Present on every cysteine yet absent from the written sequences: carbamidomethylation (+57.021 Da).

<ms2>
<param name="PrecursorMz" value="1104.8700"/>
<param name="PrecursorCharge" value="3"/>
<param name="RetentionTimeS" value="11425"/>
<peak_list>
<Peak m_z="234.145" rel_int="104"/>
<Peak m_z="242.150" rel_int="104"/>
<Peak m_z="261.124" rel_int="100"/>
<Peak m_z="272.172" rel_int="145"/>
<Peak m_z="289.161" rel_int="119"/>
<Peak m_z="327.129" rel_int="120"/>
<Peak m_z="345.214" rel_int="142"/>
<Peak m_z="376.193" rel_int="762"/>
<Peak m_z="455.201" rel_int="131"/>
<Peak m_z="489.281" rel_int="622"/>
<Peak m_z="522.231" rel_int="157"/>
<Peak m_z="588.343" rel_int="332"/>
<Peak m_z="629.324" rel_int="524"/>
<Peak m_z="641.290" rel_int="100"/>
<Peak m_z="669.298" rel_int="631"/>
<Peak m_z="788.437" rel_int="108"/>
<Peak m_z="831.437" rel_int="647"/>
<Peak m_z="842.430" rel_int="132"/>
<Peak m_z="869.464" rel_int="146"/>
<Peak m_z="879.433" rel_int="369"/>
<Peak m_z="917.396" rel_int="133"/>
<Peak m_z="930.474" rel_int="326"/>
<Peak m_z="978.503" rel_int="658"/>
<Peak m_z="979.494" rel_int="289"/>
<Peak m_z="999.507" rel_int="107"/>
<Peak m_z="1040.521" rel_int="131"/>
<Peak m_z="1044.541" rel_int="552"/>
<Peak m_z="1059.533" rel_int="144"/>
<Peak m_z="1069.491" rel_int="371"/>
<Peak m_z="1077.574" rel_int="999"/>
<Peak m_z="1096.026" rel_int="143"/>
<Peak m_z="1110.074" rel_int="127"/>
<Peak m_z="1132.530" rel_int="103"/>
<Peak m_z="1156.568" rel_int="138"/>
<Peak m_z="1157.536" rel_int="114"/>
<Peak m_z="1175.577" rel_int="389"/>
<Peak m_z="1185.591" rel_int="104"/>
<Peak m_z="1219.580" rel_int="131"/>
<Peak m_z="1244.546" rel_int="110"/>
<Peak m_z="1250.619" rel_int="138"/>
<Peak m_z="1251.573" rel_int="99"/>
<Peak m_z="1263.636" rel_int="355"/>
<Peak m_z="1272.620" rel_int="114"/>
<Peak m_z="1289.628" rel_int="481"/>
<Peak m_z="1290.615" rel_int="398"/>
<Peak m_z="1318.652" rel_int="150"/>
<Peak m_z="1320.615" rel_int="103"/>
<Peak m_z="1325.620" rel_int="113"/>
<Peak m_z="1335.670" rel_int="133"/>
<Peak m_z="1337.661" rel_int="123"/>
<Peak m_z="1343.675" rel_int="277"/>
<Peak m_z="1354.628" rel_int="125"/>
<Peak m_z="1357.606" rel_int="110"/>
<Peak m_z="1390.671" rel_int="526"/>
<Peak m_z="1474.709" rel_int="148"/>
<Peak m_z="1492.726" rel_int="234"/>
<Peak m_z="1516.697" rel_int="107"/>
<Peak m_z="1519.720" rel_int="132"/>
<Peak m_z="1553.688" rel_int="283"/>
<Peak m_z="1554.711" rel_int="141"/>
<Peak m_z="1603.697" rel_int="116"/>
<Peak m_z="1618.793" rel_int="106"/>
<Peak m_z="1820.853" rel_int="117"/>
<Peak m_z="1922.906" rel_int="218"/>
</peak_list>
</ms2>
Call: (ac)-LNDHFPLVVWQTGSGTQTNMNVNEVISNR, secure, 99%
PTMs: acetylation on the N-terminus
Monoisotopic mass: 3311.5993 Da
Backbone bonds with an ion: 16 of 28
Protein's organism: Homo sapiens
Order not fixed by the main ion series: L1-H4, P6-L7, Q11-T12, G13-Q17, N21-V22, N23-E24, N28-R29
Peaks accounted for: {"y2": 289.161, "y3": 376.193, "y4": 489.281, "y5": 588.343, "y7": 831.437, "y9": 1044.541, "y10": 1175.577, "y11": 1289.628, "y12": 1390.671, "y17": 1820.853, "b4": 522.231, "b5": 669.298, "b7": 879.433, "b8": 978.503, "b9": 1077.574, "b10": 1263.636, "b14-H2O": 1618.793, "b24-NH3²⁺": 1354.628, "a2": 242.150}

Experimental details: The sample was sourced from Homo sapiens. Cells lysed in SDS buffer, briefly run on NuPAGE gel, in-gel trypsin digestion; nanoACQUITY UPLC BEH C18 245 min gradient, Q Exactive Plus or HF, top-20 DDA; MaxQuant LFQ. Experimental condition: strain: OVISE; material: cultured cells; genotype: ARID1A mutant with tet-inducible wild-type ARID1A; treatment: vehicle (DMSO); time: 96 h; medium: RPMI 1640 with 10% fetal calf serum. The peptides come from proteins digested with trypsin. Fragmentation method: HCD.